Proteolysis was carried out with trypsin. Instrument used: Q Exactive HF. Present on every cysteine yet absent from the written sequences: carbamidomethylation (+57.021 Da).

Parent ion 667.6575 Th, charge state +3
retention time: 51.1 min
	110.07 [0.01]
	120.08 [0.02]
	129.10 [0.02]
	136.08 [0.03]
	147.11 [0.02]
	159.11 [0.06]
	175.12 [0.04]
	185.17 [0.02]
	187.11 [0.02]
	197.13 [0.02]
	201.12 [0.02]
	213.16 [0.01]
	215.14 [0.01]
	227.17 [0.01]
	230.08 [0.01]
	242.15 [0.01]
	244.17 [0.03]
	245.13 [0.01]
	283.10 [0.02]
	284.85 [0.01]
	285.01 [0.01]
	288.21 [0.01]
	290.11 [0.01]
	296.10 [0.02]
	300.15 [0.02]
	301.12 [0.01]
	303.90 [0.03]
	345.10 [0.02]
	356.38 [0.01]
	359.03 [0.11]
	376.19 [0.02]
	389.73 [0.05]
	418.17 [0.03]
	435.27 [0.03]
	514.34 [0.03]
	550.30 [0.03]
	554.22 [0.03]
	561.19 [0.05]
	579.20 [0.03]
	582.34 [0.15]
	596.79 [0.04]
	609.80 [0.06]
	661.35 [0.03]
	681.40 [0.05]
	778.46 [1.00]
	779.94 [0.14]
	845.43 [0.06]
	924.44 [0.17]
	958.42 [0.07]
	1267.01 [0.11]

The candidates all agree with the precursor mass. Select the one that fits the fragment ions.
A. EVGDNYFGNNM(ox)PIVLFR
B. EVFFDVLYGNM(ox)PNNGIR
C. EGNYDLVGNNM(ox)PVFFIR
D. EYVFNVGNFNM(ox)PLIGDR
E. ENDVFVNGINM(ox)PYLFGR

It's C: EGNYDLVGNNM(ox)PVFFIR.

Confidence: 0.99
Fragment annotation: 175.12 y1, 288.21 y2, 435.27 y3, 582.34 y4, 681.40 y5, 778.46 y6, 389.73 y6++, 301.12 b3, 579.20 b5, 283.10 b3-H2O, 561.19 b5-H2O, 185.17 internal LV-CO, 197.13 internal PV, 213.16 internal LV, 120.08 Imm-F, 136.08 Imm-Y